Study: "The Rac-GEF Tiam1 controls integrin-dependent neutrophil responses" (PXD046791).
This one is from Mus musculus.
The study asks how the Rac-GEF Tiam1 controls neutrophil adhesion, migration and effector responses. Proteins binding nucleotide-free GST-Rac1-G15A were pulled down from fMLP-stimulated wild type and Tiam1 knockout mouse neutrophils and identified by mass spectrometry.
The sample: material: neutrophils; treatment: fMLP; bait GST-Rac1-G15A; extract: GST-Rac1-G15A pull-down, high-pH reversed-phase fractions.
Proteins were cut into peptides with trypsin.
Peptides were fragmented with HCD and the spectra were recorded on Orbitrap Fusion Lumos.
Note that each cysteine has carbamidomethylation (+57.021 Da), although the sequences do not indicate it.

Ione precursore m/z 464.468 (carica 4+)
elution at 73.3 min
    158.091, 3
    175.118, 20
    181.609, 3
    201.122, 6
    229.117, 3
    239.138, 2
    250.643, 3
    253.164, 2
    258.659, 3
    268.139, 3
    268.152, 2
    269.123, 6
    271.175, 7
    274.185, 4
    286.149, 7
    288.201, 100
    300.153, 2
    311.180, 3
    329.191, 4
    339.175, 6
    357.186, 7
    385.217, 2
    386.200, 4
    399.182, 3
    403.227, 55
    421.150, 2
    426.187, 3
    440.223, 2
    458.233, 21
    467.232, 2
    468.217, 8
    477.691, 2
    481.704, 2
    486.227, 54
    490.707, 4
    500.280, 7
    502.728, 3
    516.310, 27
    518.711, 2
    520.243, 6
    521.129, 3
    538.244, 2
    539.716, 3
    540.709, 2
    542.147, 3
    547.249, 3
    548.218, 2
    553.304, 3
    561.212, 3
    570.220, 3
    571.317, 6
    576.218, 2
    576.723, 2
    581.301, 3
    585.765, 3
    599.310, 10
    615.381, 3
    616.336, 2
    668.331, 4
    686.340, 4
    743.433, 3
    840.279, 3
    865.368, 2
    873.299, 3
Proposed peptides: unassigned
Neutral mass: 1853.843 Da